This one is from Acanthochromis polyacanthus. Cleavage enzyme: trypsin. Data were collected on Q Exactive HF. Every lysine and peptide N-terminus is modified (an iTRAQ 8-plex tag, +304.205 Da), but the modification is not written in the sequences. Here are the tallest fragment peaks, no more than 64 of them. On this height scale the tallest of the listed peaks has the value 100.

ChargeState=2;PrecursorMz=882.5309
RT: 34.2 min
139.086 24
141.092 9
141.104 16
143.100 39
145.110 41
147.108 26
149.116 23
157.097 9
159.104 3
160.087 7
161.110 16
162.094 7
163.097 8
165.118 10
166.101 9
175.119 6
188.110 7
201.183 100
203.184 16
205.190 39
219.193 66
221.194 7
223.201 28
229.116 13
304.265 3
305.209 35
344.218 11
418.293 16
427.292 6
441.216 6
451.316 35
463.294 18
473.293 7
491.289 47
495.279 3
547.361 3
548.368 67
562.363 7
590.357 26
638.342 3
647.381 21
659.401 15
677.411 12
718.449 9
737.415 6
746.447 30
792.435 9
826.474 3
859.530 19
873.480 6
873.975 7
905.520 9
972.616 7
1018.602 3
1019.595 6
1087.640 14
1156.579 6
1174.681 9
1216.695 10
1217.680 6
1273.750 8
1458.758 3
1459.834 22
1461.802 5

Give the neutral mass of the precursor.
1763.047 Da; that is (m/z − 1.00728) times 2.

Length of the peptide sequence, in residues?
The peptide has 10 residues.

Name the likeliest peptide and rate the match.
WVGVILDEPK
Match confidence: almost certain, 99%

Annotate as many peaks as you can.
305.209 is intact tag | 451.316 is y1 | 463.294 is a1 | 491.289 is b1 | 548.368 is y2 | 562.363 is a2 | 590.357 is b2 | 647.381 is b3 | 659.401 is y3-H2O | 677.411 is y3 | 718.449 is a4 | 746.447 is b4 | 792.435 is y4 | 859.530 is b5 | 905.520 is y5 | 972.616 is b6 | 1018.602 is y6 | 1087.640 is b7 | 1273.750 is y9

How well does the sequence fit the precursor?
Expected m/z 882.5294; deviation +1.7 ppm.

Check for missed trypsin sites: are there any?
No.